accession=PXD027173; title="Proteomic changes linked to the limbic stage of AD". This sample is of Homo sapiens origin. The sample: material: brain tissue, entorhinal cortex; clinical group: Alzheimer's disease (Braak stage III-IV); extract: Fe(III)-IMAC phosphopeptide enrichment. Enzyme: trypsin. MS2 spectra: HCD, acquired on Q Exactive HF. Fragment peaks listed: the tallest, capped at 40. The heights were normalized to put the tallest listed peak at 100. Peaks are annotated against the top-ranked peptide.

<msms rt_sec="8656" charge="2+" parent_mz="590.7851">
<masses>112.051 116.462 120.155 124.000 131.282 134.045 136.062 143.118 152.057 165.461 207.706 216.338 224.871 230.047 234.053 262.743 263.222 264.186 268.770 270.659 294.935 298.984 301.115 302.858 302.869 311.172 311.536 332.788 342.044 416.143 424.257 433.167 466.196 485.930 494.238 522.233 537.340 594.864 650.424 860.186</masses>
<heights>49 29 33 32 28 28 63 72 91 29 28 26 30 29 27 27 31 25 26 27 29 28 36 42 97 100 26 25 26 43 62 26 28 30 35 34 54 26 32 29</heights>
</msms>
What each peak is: 134.045 (y1) | 143.118 (a2) | 301.115 (y3-18) | 311.172 (b4-98) | 416.143 (y4-17) | 424.257 (b5-98) | 433.167 (y4) | 494.238 (a5) | 522.233 (b5) | 537.340 (b6-98) | 650.424 (b7-98)
Rank 1: GIS(ph)ALLLNQGD - very strong
Modifications: phosphorylation on S3 | Molecular formula: C47H82N13O20P | Intensity explained: 34% | Cleavages seen: 3 of 10 | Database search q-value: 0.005 | Source protein: Sodium/calcium exchanger 2 (SLC8A2, Q9UPR5) | Residues: 620-630 | Taxon: Homo sapiens | Neutral mass: 1179.556 Da